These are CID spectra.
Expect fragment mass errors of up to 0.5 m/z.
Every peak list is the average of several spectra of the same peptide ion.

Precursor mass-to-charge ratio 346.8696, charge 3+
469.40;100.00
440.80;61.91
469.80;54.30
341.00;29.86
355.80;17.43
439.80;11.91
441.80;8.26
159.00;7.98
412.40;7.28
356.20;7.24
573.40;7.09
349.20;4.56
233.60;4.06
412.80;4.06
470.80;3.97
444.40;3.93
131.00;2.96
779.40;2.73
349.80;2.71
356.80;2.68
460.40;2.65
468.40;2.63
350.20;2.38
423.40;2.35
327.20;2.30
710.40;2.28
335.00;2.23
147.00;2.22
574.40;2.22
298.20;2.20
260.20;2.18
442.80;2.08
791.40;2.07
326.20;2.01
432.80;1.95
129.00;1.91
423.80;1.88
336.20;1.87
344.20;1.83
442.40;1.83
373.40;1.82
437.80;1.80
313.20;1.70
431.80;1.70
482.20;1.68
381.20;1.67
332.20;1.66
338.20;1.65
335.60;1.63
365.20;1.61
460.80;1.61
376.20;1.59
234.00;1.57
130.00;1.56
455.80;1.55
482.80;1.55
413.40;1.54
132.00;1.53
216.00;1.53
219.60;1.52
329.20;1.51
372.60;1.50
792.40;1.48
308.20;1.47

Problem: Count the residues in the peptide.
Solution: Length: 10 residues.

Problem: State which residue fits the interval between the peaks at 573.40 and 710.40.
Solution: The difference is 137.00, which corresponds to histidine (H), residue mass 137.06.

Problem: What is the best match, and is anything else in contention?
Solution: TGGIHEALLK
Match confidence: high

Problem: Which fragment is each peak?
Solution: y9++ = 469.40; y8++ = 440.80; precursor-H2O+++ = 341.00; y6++ = 355.80; b2 = 159.00; y7++ = 412.40; y5 = 573.40; b5++ = 233.60; y4 = 444.40; b8 = 779.40; y6 = 710.40; y1 = 147.00; y5 13C = 574.40; b6++ = 298.20; y2 = 260.20

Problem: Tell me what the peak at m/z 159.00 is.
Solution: The identity of the m/z 159.00 peak is b2: the first 2 residues (TG), charge 1+.

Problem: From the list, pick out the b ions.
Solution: b2, b5, b6 and b8.